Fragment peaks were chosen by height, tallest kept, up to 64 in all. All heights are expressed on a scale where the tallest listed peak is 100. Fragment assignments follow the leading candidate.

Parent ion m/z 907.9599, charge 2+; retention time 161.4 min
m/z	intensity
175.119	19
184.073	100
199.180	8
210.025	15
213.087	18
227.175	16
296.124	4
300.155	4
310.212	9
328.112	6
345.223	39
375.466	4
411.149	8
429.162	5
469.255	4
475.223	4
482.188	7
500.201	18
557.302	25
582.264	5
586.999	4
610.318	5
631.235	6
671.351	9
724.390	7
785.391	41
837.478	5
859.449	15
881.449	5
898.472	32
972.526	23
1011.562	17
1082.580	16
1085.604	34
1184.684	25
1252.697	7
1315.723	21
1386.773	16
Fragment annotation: 175.119 (y1), 469.255 (y3), 859.449 (y6), 972.526 (y7), 1085.604 (y8), 1184.684 (y9), 1315.723 (y10), 1386.773 (y11), 213.087 (b2), 328.112 (b3), 429.162 (b4), 500.201 (b5), 631.235 (b6), 411.149 (b4-H2O), 482.188 (b5-H2O)
First choice: DPDTAMVLINYIFFR (prob. 0.99)
Modifications: none | Formula: C85H127N19O23S | Calculated mass: 1813.9073 Da | Mass error: -1.1 ppm | Explained intensity: 37% | Bond coverage: 10 of 14 | Specificity: one end was not made by the enzyme | Residues the ladder does not order: D1-P2, N10-I12

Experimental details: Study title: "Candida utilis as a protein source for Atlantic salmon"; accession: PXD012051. The specimen is from Salmo salar. Atlantic salmon were fed a fishmeal control diet or diets with soybean meal and/or Candida utilis yeast to study distal intestine responses and plasma proteome changes. Plasma from four fish per diet (fishmeal, soybean meal, soybean meal plus 200 g/kg C. utilis, fishmeal plus 200 g/kg C. utilis) was sampled after 30 days of feeding and analysed by label-free proteomics. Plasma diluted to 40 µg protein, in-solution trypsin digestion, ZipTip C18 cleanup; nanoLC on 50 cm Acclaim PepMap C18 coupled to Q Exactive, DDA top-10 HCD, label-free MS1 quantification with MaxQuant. Sample details: material: blood plasma. The proteins underwent trypsin digestion. Acquisition was done on Q Exactive.